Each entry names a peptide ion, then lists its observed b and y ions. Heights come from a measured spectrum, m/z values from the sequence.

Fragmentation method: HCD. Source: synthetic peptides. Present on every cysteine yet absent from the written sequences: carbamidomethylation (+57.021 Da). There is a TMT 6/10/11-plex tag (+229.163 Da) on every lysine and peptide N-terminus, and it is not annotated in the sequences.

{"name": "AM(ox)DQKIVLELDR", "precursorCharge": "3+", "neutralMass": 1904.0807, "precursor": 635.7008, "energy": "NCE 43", "peak_list": [[175.119,100,"y1"],[290.146,5,"y2"],[301.207,19,"b1"],[403.230,24,"y3"],[429.258,3,"y7^2"],[524.797,9,"b5^2"],[532.273,5,"y4"],[563.270,2,"b3"],[581.339,5,"b6^2"],[607.887,4,"y8^2"],[630.873,2,"b7^2"],[645.357,11,"y5"],[671.916,17,"y9^2"],[729.430,7,"y10^2"],[744.425,10,"y6"],[857.509,8,"y7"]]}

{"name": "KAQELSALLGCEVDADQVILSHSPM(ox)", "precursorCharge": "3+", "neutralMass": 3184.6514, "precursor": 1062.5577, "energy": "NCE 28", "peak_list": [[166.053,4,"y1"],[263.106,31,"y2"],[350.138,14,"y3"],[458.287,5,"b4^2"],[487.197,14,"y4"],[514.829,8,"b5^2"],[558.345,12,"b6^2"],[574.229,22,"y5"],[587.428,3,"b1"],[593.863,39,"b7^2"],[650.405,100,"b8^2"],[687.313,23,"y6"],[706.948,87,"b9^2"],[735.458,35,"b10^2"],[800.397,20,"y7"],[815.474,13,"b11^2"],[879.995,41,"b12^2"],[899.466,8,"y8"],[929.529,34,"b13^2"],[987.043,29,"b14^2"],[1022.561,16,"b15^2"],[1027.524,9,"y9"],[1080.075,18,"b16^2"],[1115.682,4,"b6"],[1142.551,7,"y10"],[1144.104,12,"b17^2"],[1186.720,5,"b7"],[1193.638,18,"b18^2"],[1213.588,7,"y11"],[1250.180,14,"b19^2"],[1299.804,10,"b8"],[1306.722,8,"b20^2"],[1328.615,14,"y12"],[1350.238,4,"b21^2"],[1412.888,10,"b9"],[1427.683,4,"y13"]]}

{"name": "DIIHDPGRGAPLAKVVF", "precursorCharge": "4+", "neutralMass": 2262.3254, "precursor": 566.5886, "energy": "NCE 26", "peak_list": [[166.086,12,"y1"],[265.155,12,"y2"],[345.197,1,"b1"],[354.716,8,"b4^2"],[364.223,1,"y3"],[412.229,25,"b5^2"],[421.233,1,"b10^3"],[453.584,4,"b11^3"],[458.281,2,"b2"],[491.279,7,"b12^3"],[514.958,6,"b13^3"],[564.996,4,"y14^3"],[571.365,7,"b3"],[631.346,2,"b10^2"],[634.044,61,"b14^3"],[667.067,100,"b15^3"],[700.089,28,"b16^3"],[720.948,22,"y12^2"],[736.415,4,"b12^2"],[778.462,5,"y13^2"],[792.518,2,"y5"],[823.451,7,"b5"]]}

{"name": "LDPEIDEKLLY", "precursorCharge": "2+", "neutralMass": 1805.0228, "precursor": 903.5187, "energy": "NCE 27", "peak_list": [[343.254,10,"b1"],[458.281,100,"b2"],[684.377,4,"b4"],[699.898,11,"b8^2"],[756.440,29,"b9^2"],[765.507,5,"y4"],[797.461,4,"b5"],[812.982,60,"b10^2"],[894.550,34,"y5"],[912.488,20,"b6"],[1009.577,4,"y6"],[1041.530,4,"b7"],[1122.661,4,"y7"],[1348.756,74,"y9"],[1463.783,9,"y10"]]}

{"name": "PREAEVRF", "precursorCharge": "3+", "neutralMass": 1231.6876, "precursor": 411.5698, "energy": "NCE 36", "peak_list": [[166.086,21,"y1"],[242.166,3,"b2^2"],[306.687,26,"b3^2"],[322.187,7,"y2"],[342.206,11,"b4^2"],[406.727,100,"b5^2"],[421.256,49,"y3"],[456.261,29,"b6^2"],[483.324,3,"b2"],[550.298,26,"y4"],[621.336,38,"y5"],[683.404,2,"b4"],[750.378,13,"y6"],[812.446,16,"b5"],[911.515,2,"b6"]]}

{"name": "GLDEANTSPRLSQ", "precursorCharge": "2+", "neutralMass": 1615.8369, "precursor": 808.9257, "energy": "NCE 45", "peak_list": [[147.076,21,"y1"],[234.108,25,"y2"],[287.192,71,"b1"],[347.193,4,"y3"],[400.276,27,"b2"],[503.294,2,"y4"],[515.303,100,"b3"],[600.346,20,"y5"],[635.833,2,"b10^2"],[644.345,51,"b4"],[687.378,18,"y6"],[715.382,29,"b5"],[788.426,4,"y7"],[829.425,25,"b6"],[902.469,8,"y8"],[930.473,6,"b7"],[973.506,10,"y9"],[1017.505,4,"b8"],[1102.549,11,"y10"],[1114.558,1,"b9"],[1217.576,1,"y11"],[1330.660,2,"y12"]]}

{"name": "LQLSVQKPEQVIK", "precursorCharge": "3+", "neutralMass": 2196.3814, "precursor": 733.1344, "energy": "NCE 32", "peak_list": [[343.254,27,"b1"],[376.276,35,"y1"],[471.313,22,"b2"],[489.360,22,"y2"],[584.397,11,"b3"],[588.428,13,"y3"],[628.411,100,"b7^2"],[650.424,18,"y7^2"],[671.429,11,"b4"],[714.453,22,"y8^2"],[716.487,15,"y4"],[741.458,29,"b9^2"],[763.987,9,"y9^2"],[770.497,5,"b5"],[805.488,18,"b10^2"],[807.503,31,"y10^2"],[855.022,31,"b11^2"],[864.045,27,"y11^2"],[898.556,11,"b6"],[911.564,16,"b12^2"],[928.074,36,"y12^2"],[942.582,69,"y6"]]}

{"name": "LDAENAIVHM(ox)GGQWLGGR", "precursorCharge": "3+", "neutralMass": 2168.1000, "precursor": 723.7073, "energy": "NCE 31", "peak_list": [[289.162,12,"y3"],[458.281,12,"b2"],[557.764,50,"y10^2"],[596.830,62,"b9^2"],[607.298,25,"y11^2"],[658.361,25,"b4"],[670.348,25,"b10^2"],[772.404,38,"b5"],[773.405,25,"y7"],[830.427,88,"y8"],[843.441,100,"b6"],[956.525,75,"b7"],[977.462,50,"y9"],[1055.593,88,"b8"],[1114.521,25,"y10"],[1213.589,12,"y11"]]}